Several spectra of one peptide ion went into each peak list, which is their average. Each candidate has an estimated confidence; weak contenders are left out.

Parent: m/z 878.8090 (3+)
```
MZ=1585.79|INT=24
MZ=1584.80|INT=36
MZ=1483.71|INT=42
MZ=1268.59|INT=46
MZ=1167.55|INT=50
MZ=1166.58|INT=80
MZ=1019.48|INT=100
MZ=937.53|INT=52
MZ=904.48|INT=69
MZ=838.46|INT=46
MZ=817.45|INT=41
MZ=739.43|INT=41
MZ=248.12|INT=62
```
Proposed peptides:
1. IAAIPSSVVVLTSETFDSIVLDETK, probability 0.90
Molecular formula: C118H196N26O41 | Calculated mass: 2633.4051 Da | Bonds covered: 10 of 24 | Stretches of unproven order: I1-V8, S13-T15, I19-E23, T24-K25
Peak identities: y2 at 248.12; b8 at 739.43; y7 at 817.45; b9 at 838.46; y8 at 904.48; b10 at 937.53; y9 at 1019.48; y10 at 1166.58; y10 M+1 at 1167.55; y13 at 1483.71; y14 at 1584.80; y14 M+1 at 1585.79

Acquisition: The analysed material came from Zea mays. Note that fragmentation was by HCD. Fragment m/z values are accurate only to about 0.5.